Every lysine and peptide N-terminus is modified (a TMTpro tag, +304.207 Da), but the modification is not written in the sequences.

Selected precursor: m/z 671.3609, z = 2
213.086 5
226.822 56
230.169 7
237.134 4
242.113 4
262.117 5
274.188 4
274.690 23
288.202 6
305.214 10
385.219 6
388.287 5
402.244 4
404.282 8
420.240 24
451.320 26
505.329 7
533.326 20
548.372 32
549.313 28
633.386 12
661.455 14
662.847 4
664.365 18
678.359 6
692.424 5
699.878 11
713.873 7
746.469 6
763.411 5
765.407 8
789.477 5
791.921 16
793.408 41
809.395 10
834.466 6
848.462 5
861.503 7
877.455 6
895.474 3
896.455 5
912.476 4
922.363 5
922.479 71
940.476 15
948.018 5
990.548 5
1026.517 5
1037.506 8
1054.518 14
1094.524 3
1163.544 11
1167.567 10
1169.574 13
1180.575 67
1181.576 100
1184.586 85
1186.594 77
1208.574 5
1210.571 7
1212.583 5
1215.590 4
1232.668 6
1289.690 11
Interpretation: DIMEFNLR, high
Formula: C53[13C]7H97N13[15N]2O17S
Calculated mass: 1340.7083 Da
Precursor error: -0.8 ppm
Intensity explained: 29%
Cleavages seen: 6 of 7
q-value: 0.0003
Source protein: Metallopeptidase (Bd3547, Q6MHJ4)
Fragment assignments: y2 at 288.202, whole tag at 305.214, y3-NH3 at 385.219, y3 at 402.244, b1 at 420.240, a2 at 505.329, b2 at 533.326, y4 at 549.313, precursor-NH3 2+ at 662.847, b3 at 664.365, y5 at 678.359, a4 at 765.407, b4 at 793.408, y6 at 809.395, a5 at 912.476, y7 at 922.479, b5 at 940.476, a6 at 1026.517, b6 at 1054.518
Probable co-eluting peptide: VTQLDEELGHVGLAQPGSPK/4 at m/z 671.63, with y1 at 451.320, y2 at 548.372, b3 at 633.386, y4 at 692.424, b4 at 746.469, y5 at 789.477, b5 at 861.503, b6 at 990.548, b8 at 1232.668, b9 at 1289.690

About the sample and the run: Sampled organism(s): Bdellovibrio bacteriovorus HD100. Recorded for this sample: strain: HD100 and K-12 MG1655; material: cell pellet; genotype: wild type; medium: Ca/HEPES buffer. The sample was digested using trypsin. Instrument for these spectra: Orbitrap Fusion Lumos.